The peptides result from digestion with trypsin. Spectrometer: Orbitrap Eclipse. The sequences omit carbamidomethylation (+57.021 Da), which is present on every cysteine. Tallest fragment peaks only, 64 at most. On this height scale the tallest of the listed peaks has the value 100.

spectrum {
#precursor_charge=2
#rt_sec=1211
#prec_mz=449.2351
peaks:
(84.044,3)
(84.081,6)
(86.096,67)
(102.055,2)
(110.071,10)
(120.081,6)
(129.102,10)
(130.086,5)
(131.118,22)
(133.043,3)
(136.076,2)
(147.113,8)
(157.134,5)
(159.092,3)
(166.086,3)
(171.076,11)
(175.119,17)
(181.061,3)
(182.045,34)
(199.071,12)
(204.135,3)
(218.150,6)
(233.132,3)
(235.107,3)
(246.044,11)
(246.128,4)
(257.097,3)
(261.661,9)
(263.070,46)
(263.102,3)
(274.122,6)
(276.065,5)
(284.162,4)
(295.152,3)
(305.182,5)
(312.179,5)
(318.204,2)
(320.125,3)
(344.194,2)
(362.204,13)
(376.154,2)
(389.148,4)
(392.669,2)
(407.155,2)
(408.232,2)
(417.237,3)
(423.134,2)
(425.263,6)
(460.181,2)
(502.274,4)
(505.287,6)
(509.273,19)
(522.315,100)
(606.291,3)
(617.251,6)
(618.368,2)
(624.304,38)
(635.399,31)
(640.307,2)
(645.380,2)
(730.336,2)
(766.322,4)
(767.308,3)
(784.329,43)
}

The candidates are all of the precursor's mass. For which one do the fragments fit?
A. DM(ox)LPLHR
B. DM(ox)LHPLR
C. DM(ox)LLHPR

A = DM(ox)LPLHR. Counting the matched b and y ions gives 9 for A, 7 for B and 7 for C.

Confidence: 0.99
Labelled peaks:
86.10  immonium L/I
110.07  immonium H
175.12  y1
199.07  b2-CH4SO
261.66  y4^2
263.07  b2
295.15  y2-NH3
312.18  y2
318.20  y5^2
376.15  b3
408.23  y3-NH3
417.24  p-CH4SO^2
425.26  y3
505.29  y4-NH3
522.32  y4
618.37  y5-NH3
635.40  y5
Probably mixed in: LCDFGSAK, charge 2, m/z 449.21; its peaks: y1 147.11, y2 218.15, b2 274.12, y3 305.18, y4 362.20, b3 389.15, y5 509.27, y6 624.30, y7 784.33